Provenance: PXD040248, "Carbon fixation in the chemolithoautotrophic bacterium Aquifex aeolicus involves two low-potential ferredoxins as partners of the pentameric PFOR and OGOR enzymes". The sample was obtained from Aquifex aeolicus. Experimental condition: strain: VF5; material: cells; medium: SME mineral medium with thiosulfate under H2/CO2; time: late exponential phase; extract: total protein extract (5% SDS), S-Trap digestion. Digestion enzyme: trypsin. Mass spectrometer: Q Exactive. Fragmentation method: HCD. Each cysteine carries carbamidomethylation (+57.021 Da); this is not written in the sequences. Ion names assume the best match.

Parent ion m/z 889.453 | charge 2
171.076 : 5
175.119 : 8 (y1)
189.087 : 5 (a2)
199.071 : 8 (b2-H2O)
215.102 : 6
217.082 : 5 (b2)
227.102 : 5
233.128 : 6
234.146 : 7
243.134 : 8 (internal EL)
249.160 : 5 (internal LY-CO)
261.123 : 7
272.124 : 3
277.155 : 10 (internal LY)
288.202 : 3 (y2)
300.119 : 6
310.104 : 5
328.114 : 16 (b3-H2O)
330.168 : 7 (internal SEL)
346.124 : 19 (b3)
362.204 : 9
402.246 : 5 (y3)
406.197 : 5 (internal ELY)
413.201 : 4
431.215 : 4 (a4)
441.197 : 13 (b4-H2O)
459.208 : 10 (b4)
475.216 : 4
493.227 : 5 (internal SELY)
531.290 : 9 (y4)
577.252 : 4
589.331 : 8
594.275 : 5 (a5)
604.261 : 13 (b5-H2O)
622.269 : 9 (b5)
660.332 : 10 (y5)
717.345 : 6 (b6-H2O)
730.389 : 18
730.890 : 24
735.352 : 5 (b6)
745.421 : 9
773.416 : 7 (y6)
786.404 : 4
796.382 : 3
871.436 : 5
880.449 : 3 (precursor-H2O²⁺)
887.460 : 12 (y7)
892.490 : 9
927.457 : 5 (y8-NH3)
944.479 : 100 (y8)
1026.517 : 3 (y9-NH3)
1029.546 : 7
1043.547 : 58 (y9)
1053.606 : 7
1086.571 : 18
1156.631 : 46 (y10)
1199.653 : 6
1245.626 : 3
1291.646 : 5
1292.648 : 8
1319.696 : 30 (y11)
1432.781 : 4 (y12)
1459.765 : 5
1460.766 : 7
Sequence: ESELYLVGNLEENLR (99%)
Molecular formula: C77H124N20O28
Calculated mass: 1776.8894 Da
Share of listed intensity explained: 68%
Cleavages seen: 13 of 14
Measured neutral mass: 1776.891 Da
Order not shown by the fragments: E1-S2